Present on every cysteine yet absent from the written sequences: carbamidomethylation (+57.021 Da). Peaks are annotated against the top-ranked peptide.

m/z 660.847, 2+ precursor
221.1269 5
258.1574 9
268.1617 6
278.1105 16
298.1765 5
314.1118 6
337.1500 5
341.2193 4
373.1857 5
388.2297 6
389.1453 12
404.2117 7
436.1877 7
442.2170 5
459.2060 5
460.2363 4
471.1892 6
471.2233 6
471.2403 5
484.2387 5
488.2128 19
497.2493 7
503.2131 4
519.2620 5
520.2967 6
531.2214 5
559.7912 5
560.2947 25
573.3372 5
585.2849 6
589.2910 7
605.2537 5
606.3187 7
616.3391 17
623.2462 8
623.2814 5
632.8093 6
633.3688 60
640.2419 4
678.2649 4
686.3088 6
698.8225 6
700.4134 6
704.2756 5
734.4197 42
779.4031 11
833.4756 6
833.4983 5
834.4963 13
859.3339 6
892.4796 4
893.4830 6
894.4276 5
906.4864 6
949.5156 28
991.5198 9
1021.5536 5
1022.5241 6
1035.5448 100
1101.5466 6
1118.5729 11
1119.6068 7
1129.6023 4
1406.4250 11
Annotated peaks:
- 258.1574: a2
- 298.1765: int. VTP
- 373.1857: b3
- 389.1453: int. WSD
- 488.2128: b4
- 616.3391: y5-NH3
- 633.3688: y5
- 734.4197: y6
- 1035.5448: y9
Suggested sequence: VWSDVTPLTFR
Estimated probability: 90%
Lower-ranked matches: none in contention
Intensity explained: 41% | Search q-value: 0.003 | Observed mass: 1319.679 Da

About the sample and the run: Protease: trypsin. Measured on timsTOF Pro.